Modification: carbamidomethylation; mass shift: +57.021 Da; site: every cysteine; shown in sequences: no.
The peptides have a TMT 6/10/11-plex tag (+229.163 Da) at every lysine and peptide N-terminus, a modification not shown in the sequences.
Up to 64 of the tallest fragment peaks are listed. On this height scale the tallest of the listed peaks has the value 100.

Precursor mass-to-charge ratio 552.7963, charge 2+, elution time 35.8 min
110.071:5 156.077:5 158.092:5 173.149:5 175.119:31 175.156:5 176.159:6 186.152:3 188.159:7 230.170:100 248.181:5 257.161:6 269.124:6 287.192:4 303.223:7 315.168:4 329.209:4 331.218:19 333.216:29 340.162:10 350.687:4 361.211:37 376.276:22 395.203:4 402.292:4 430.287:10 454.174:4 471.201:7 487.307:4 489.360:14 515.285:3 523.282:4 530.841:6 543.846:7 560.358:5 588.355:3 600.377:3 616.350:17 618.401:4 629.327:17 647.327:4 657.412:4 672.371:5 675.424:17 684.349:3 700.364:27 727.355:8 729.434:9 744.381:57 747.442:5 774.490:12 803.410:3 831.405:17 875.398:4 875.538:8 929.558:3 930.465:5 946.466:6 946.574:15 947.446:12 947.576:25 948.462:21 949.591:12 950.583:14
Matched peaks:
175.119 y1
647.327 y6
744.381 y7
361.211 b1
515.285 b3
629.327 b4
700.364 b5
831.405 b6
930.465 b7
158.092 y1-NH3
257.161 y2-NH3
727.355 y7-NH3
333.216 a1
672.371 a5
803.410 a6
269.124 internal PGN
340.162 internal PGNA
471.201 internal PGNAM
230.170 tag ion
Rank 1: MPGNAMVR
Estimated confidence: very high, 99%
Modified residues: only the fixed ones
Precursor error: -0.2 ppm
Intensity explained: 51%

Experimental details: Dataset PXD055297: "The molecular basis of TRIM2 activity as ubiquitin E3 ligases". Organisms in this study: Homo sapiens and Mus musculus. Conditions of this sample: method: TMT isobaric labelling, high pH reversed-phase fractionation, nanoLC-MS/MS DDA; fraction: fraction 11. The protease here was trypsin. Dissociation method: HCD.